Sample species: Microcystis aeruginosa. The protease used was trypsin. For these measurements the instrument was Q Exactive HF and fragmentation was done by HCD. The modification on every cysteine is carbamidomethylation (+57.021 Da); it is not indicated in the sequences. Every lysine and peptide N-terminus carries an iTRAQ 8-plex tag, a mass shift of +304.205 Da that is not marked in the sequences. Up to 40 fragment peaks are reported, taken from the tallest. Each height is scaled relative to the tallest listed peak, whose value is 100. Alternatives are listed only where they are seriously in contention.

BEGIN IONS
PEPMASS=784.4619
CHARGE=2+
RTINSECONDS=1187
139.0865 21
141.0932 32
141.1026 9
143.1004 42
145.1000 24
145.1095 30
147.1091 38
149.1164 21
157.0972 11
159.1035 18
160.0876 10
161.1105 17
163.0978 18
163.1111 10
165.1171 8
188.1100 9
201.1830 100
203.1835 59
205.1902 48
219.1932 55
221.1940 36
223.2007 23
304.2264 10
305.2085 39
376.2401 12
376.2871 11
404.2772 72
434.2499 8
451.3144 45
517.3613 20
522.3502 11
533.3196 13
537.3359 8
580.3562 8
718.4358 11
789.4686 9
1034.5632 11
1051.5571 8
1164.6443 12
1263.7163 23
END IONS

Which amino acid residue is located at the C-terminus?
Lysine (K)

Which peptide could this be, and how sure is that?
VLSNAQEAK, probability 0.99

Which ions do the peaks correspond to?
m/z 305.2085: intact tag
m/z 376.2871: a1
m/z 404.2772: b1
m/z 451.3144: y1
m/z 517.3613: b2
m/z 522.3502: y2
m/z 718.4358: b4
m/z 789.4686: b5
m/z 1051.5571: y7
m/z 1164.6443: y8

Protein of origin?
Glutamine--fructose-6-phosphate aminotransferase [isomerizing] (glmS, B0JIM9), residues 554 to 562.

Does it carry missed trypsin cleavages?
The peptide contains none.